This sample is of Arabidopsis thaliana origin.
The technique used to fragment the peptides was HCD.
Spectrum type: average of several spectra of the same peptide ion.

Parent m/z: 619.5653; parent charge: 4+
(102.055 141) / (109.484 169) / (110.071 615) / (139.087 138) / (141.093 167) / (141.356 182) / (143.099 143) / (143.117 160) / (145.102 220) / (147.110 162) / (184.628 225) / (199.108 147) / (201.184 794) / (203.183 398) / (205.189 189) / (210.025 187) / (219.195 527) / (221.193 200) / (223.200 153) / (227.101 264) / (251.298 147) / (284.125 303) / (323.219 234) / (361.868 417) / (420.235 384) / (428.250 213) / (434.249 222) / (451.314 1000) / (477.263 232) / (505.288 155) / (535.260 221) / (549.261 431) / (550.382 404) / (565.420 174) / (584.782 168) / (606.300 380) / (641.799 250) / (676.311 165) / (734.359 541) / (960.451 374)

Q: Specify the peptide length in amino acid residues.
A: Residues: 17.

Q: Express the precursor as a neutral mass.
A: 2474.232 Da, the result of (m/z minus 1.00728) times 4.

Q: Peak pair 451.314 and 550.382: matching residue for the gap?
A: For a gap of 99.068, the match is valine (V), with residue mass 99.068.

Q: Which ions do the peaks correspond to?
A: 451.314 -> y1 +K[+304.2054], 550.382 -> y2 +V, 420.235 -> b1 +[+304.2054]-D, 477.263 -> b2 +G, 606.300 -> b3 +E, 734.359 -> b4 +Q, 960.451 -> b6 +PE, 549.261 -> b7++ +H, 584.782 -> b8++ +A, 641.799 -> b9++ +N, 199.108 -> int PE-CO, 227.101 -> int PE, 284.125 -> int PEG, 102.055 -> immonium E, 110.071 -> immonium H

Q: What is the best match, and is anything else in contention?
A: {"[+304.2054]-DGEQPEHANC[+57.0215]SPEGLVK[+304.2054]": "99%"}

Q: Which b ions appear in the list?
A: b1, b2, b3, b4, b6, b7, b8 and b9.

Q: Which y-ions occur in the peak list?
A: y1 and y2.

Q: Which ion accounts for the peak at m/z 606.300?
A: m/z 606.300: b3, the first 3 residues (DGE), charge 1+.